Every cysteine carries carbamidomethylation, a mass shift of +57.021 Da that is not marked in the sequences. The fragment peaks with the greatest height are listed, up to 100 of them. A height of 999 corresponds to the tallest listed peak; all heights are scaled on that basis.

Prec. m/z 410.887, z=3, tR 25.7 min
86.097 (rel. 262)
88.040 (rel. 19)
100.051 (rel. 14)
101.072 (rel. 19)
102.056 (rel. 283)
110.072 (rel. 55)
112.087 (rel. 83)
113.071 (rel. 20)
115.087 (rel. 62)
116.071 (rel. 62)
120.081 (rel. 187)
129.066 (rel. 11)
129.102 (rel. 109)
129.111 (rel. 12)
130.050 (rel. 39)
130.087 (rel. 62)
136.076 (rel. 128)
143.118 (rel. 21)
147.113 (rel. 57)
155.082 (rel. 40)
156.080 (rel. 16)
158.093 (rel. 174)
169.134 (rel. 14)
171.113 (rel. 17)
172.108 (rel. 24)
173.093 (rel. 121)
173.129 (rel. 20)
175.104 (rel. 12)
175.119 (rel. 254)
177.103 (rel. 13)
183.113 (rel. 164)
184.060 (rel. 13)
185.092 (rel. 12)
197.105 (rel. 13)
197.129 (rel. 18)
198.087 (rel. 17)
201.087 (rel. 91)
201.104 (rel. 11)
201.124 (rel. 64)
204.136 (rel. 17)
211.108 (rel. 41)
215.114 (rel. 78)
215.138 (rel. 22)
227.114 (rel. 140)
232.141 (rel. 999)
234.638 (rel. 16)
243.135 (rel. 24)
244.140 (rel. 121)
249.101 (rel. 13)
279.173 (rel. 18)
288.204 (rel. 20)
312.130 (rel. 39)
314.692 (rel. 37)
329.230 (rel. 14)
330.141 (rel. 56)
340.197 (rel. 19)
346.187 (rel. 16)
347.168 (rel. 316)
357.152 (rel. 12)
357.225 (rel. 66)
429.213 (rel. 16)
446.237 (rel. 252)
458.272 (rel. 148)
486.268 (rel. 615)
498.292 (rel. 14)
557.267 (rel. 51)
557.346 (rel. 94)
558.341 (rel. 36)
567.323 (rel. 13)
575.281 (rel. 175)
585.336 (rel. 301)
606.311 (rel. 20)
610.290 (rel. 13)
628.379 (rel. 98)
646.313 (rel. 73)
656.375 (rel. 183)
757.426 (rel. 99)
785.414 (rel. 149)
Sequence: SRLEVAEVN[Deamidated]GR, probability 0.99
Mods: deamidation on N9
Elemental formula: C50H87N17O19
Monoisotopic mass: 1229.6364 Da
Intensity explained: 76%
Bond coverage: 9 of 10
Protein's organism: Homo sapiens
Neutral mass: 1229.639 Da
Residues whose order the peaks leave open: S1-R2
Annotated peaks:
| m/z | ion |
|---|---|
| 86.097 | imm. L/I |
| 102.056 | imm. E |
| 112.087 | imm. R-NH3 |
| 143.118 | internal VA-CO |
| 158.093 | y(1)-NH3 |
| 171.113 | internal VA |
| 173.093 | internal AE-CO |
| 175.119 | y(1) |
| 201.087 | internal AE |
| 215.114 | y(2)-NH3 |
| 215.138 | internal LE-CO |
| 227.114 | b(2)-NH3 |
| 232.141 | y(2) |
| 243.135 | internal LE |
| 244.140 | b(2) |
| 329.230 | a(3) |
| 330.141 | y(3)-NH3 |
| 340.197 | b(3)-NH3 |
| 347.168 | y(3) |
| 357.225 | b(3) |
| 429.213 | y(4)-NH3 |
| 446.237 | y(4) |
| 458.272 | a(4) |
| 486.268 | b(4) |
| 557.267 | y(5)-H2O |
| 567.323 | b(5)-H2O |
| 575.281 | y(5) |
| 585.336 | b(5) |
| 628.379 | a(6) |
| 646.313 | y(6) |
| 656.375 | b(6) |
| 757.426 | a(7) |
| 785.414 | b(7) |

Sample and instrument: The sample was sourced from Homo sapiens. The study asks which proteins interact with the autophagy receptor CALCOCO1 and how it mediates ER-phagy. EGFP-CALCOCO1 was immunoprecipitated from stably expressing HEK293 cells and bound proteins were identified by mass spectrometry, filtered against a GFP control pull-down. Experimental condition: strain: Flp-In T-REx HEK293; material: cell lysate; genotype: stable expression of EGFP-CALCOCO1; treatment: bait: EGFP-CALCOCO1; extract: GFP immunoprecipitate. Peptides were produced with trypsin as the protease. Recorded with HCD fragmentation (instrument: Q Exactive).